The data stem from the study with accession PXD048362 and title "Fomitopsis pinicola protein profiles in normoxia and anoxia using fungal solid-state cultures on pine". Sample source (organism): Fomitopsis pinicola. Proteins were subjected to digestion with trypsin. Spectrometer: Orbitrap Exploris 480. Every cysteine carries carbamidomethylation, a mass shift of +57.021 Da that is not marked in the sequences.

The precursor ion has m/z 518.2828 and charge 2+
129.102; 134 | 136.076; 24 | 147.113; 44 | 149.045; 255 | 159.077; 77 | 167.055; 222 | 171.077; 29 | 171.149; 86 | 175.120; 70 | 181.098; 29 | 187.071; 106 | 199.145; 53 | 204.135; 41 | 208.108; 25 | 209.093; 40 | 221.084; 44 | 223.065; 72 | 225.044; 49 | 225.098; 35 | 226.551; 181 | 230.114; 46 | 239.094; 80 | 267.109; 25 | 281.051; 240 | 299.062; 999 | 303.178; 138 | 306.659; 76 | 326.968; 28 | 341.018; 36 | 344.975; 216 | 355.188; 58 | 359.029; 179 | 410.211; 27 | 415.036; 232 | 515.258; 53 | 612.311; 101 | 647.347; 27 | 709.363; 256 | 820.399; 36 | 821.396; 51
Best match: VVQPPPDQR
Conf.: high
Close rivals: none
Mods: none
Elemental formula: C45H74N14O14
Precursor mass error: +0.1 ppm
Matched intensity: 21%
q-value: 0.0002
Source protein: Fe2OG dioxygenase domain-containing protein (FOMPIDRAFT_1119271, S8FUY4)
Observed mass: 1034.551 Da
Order not fixed by the main ion series: P6-D7
Peak assignments: a2 171.149, y1 175.120, b2 199.145, y2 303.178, y5++ 306.659, y6++ 355.188, y7-H2O++ 410.211, y4 515.258, y5 612.311, y6 709.363, y7-NH3 820.399